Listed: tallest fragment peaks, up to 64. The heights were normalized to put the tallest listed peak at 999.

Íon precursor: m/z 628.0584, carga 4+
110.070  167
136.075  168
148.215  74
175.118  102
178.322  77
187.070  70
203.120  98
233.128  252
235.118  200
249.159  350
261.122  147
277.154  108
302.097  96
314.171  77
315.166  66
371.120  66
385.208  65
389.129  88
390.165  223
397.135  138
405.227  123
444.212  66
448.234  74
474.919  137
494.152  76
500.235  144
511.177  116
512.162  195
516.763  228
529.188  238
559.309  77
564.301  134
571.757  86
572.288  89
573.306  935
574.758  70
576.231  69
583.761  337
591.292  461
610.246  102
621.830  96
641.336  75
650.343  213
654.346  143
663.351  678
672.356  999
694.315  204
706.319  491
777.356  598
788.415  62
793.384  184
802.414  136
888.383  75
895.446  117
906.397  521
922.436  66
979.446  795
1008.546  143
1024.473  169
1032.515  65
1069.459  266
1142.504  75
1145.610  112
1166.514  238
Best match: HPTARPGVSEIPTPYEADGEVMR (secure, 99%)
Mods: none; Monoisotopic mass: 2508.2067 Da; Precursor error: -0.9 ppm; Share of listed intensity explained: 63%; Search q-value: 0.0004; Order not shown by the fragments: H1-P2, T3-E10, G19-E20, V21-M22
Ion assignments: 672.356 [b13++] | 573.306 [b11++] | 663.351 [b13-H2O++] | 777.356 [y7] | 906.397 [y8] | 706.319 [y6] | 591.292 [y5] | 583.761 [y10++] | 1069.459 [y9] | 233.128 [int PY-CO] | 1166.514 [y10] | 516.763 [b10++] | 390.165 [int PYE] | 235.118 [b2] | 136.075 [immonium Y] | 110.070 [immonium H] | 261.122 [int PY] | 802.414 [b15++] | 564.301 [b11-H2O++] | 405.227 [y3] | 1145.610 [b11] | 175.118 [y1] | 203.120 [y3++] | 302.097 [int DGE] | 621.830 [b12++] | 888.383 [y8-H2O] | 574.758 [y10-H2O++] | 187.070 [int AD] | 576.231 [int PYEAD] | 1032.515 [b10]
Probably mixed in: LYGEVDFEGAR (2+), giving 277.154 [b2] | 694.315 [y6] | 793.384 [y7] | 979.446 [y9] | 1142.504 [y10]

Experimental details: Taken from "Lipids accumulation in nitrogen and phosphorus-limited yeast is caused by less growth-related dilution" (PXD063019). The study covers Yarrowia lipolytica and Rhodotorula toruloides. Sample conditions: strain: IFO0880; material: cells; method: label-free data-dependent acquisition, Orbitrap Fusion Lumos. Enzymatic digestion was performed using trypsin. The experiment used HCD for fragmentation.